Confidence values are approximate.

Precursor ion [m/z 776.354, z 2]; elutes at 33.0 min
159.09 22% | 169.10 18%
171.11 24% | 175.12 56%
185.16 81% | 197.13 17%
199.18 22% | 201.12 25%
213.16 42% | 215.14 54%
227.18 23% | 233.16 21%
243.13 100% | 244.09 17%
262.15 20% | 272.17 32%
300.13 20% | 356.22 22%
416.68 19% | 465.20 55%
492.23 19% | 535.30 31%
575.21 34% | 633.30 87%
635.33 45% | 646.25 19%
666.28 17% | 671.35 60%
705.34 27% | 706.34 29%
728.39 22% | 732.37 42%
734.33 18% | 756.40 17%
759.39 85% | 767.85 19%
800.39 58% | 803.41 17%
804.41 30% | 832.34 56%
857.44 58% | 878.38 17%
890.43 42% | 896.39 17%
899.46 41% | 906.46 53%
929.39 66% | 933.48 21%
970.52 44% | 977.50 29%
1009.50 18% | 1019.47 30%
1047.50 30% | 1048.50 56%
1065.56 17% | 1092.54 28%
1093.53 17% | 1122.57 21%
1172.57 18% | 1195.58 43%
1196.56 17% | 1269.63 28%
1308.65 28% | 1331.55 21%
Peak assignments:
y1 +R	175.12
y4 +FNV	535.30
y6 +SH	759.39
y7 +F	906.46
y8 +A	977.50
b5	575.21
b6 +A	646.25
parent-NH3 2+	767.85
Candidates, best first:
1. [-17.0265]-QAYNDAFSHFNVR (99%)
Bond coverage: 5 of 12
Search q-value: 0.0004
Neutral mass: 1550.693 Da
Order not shown by the fragments: Q1-D5, S8-H9, F10-V12

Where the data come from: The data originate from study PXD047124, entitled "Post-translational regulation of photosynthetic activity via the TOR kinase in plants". Origin (species): Nicotiana benthamiana. The sample: material: leaf; treatment: biotin labelling; time: 2 h; extract: streptavidin enrichment of biotinylated proteins. Digest: trypsin. Fragmentation by HCD; spectra measured on Q Exactive.